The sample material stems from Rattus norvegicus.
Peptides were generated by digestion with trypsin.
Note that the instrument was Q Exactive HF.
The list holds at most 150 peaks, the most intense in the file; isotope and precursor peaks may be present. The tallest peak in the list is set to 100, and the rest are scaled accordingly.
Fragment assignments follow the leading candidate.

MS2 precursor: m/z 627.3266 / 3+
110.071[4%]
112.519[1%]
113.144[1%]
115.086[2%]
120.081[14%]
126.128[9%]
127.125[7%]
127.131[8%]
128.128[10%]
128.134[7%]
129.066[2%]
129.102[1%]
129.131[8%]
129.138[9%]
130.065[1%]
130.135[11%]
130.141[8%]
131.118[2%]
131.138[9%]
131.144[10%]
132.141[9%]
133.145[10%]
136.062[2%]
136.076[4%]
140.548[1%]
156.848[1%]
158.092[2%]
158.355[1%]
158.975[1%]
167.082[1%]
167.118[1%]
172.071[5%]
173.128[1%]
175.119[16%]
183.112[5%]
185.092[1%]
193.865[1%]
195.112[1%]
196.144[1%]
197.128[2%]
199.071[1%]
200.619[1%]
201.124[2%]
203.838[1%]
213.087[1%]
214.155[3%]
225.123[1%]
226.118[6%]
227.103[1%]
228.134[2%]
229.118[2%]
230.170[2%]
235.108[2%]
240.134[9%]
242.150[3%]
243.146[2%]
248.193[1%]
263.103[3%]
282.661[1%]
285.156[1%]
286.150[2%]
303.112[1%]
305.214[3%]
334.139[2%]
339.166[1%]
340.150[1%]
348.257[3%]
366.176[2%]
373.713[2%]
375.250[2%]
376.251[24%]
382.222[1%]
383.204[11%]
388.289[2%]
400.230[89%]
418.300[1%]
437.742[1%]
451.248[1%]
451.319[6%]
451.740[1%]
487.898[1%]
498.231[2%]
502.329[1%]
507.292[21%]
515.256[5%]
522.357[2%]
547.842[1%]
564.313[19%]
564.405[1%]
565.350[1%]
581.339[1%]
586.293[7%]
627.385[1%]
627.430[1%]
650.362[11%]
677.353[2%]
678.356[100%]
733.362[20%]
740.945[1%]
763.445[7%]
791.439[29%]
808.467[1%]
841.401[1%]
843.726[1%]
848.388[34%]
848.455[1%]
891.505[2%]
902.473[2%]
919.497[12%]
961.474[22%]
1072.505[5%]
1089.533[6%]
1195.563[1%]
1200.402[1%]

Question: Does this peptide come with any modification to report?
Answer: Yes. Mods: a TMTpro tag on the N-terminus.

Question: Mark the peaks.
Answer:
175.119 y1
400.230 y3
200.619 y3^2+
515.256 y4
586.293 y5
733.362 y6
848.388 y7
961.474 y8
1089.533 y9
376.251 b1
507.292 b2
564.313 b3
678.356 b4
791.439 b5
919.497 b6
158.092 y1-NH3
286.150 y2-NH3
382.222 y3-H2O
383.204 y3-NH3
498.231 y4-NH3
1072.505 y9-NH3
902.473 b6-NH3
348.257 a1
650.362 a4
763.445 a5
891.505 a6
172.071 GN internal
185.092 DP-CO internal
201.124 ID-CO internal
213.087 DP internal
214.155 LQ-CO internal
226.118 PQ internal
228.134 NL internal
229.118 ID internal
235.108 DF-CO internal
242.150 LQ internal
263.103 DF internal
285.156 GNL internal
303.112 MGN internal
334.139 DFA internal
120.081 immonium F
305.214 cleaved tag
126.128 reporter ion
127.125 reporter ion
127.131 reporter ion
128.128 reporter ion
128.134 reporter ion
129.131 reporter ion
129.138 reporter ion
130.135 reporter ion
130.141 reporter ion
131.138 reporter ion
131.144 reporter ion
132.141 reporter ion
133.145 reporter ion

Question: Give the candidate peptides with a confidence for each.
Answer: (+304.21)-AMGNLQIDFADPQR
Confidence: secure, 99%

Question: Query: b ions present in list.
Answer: b1, b2, b3, b4, b5 and b6.

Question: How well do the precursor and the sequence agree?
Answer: Since the calculated m/z is 627.3267, the error works out to -0.2 ppm.